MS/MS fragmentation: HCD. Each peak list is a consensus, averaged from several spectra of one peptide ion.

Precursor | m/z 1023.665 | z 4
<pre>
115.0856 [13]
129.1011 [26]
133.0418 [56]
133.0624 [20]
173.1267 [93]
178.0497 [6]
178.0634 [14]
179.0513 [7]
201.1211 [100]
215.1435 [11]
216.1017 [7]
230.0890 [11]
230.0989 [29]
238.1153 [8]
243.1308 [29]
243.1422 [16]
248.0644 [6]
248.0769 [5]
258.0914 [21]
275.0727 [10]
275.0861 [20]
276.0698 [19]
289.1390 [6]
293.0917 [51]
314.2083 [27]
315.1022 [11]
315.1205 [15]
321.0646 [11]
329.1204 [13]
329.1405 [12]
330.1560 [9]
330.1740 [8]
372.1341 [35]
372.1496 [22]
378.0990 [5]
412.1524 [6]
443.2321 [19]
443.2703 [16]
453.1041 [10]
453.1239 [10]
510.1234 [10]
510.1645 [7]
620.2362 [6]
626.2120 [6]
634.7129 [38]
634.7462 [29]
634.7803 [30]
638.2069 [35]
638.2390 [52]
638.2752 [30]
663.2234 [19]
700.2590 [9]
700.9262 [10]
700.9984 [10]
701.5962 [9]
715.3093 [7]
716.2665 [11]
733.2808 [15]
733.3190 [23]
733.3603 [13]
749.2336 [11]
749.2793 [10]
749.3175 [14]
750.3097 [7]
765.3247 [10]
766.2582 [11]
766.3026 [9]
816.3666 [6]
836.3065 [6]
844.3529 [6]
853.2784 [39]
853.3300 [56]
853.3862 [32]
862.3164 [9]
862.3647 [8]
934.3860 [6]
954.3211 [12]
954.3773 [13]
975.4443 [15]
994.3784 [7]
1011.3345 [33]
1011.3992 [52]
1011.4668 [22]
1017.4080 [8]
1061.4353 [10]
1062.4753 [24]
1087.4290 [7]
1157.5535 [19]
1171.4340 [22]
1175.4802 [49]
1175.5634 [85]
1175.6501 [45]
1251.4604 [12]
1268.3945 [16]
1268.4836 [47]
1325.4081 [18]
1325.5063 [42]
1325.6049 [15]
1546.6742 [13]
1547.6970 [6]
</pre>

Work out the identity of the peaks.
133.0418	Imm-C(cam)
133.0624	y1
173.1267	a2
201.1211	b2
215.1435	internal-LE-CO
216.1017	internal-TN
230.0989	internal-PC[+57.0215]-CO
243.1308	internal-LE
258.0914	internal-PC[+57.0215]
275.0861	y2-H2O
276.0698	internal-DC[+57.0215]
293.0917	y2
314.2083	b3
321.0646	internal-C[+57.0215]C[+57.0215]
372.1341	internal-PC[+57.0215]N
453.1239	y3
634.7462	y11²⁺
638.2390	y5
700.2590	internal-PC[+57.0215]NPC[+57.0215]A
766.3026	y6
836.3065	y7-NH3
853.3300	y7
934.3860	b8
954.3773	y8
994.3784	y9-NH3
1011.3992	y9
1062.4753	b9
1157.5535	b10-H2O
1171.4340	y10
1175.5634	b10
1251.4604	y11-NH3
1268.4836	y11
1325.5063	y12

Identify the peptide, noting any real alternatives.
SLLESEDC[+57.0215]KLPC[+57.0215]NPC[+57.0215]ATTNASGNSC[+57.0215]GPC[+57.0215]GTSQKGC[+57.0215]C[+57.0215]N
Match confidence: 99%
Other candidates: -